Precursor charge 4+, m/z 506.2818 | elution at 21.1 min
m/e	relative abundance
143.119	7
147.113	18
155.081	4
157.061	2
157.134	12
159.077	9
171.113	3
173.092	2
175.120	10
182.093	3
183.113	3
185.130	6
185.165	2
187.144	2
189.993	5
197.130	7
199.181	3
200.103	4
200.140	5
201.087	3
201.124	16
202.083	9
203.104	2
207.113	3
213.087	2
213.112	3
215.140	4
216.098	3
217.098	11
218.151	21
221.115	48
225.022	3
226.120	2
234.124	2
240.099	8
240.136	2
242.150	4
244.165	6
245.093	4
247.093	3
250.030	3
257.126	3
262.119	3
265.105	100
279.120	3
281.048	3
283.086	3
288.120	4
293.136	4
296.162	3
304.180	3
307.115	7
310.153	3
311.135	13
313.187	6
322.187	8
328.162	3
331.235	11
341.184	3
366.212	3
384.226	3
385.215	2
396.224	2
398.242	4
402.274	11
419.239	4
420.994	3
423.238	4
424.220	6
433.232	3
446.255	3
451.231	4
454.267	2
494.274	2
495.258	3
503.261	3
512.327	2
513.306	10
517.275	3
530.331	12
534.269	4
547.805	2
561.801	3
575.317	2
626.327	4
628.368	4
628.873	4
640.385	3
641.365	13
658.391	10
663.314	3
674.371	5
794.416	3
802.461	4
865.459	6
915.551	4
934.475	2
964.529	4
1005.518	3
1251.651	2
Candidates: {"AIHEKSQAVSAEIQQALAK": "99%"}
Theoretical neutral mass: 2021.0906 Da; Error: +3.7 ppm; Explained intensity: 33%; Cleavages seen: 14 of 18; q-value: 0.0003; From protein: DUF4398 domain-containing protein (NITMOv2_0279, A0A0K2G6Y9); Precursor neutral mass: 2021.098 Da; Order taken from the database: A1-I2, K5-Q7, S10-A11
Ion assignments:
mz,ion
147.113,y1+
157.134,a2+
185.130,b2+
200.140,y2-H2O+
201.124,y2-NH3+
218.151,y2+
226.120,b4++
288.120,internal SAE
304.180,b3-H2O+
313.187,internal QAL
322.187,b3+
328.162,internal QQA
331.235,y3+
384.226,internal QALA
402.274,y4+
423.238,a4+
433.232,b8++
451.231,b4+
513.306,y5-NH3+
517.275,b10-H2O++
530.331,y5+
561.801,b11++
626.327,b12++
641.365,y6-NH3+
658.391,y6+
794.416,b7+
865.459,b8+
964.529,b9+
1251.651,b12+

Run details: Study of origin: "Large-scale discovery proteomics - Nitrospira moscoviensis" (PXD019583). Sample organism: Nitrospira moscoviensis. Sample conditions: strain: M-1; genome: NZ_CP011801.1; material: cells; medium: NOB mineral salts medium with nitrite; setting: membrane bioreactor, steady state; extract: membrane protein fraction (DDM solubilised). enzyme=trypsin. Data acquired on Q Exactive.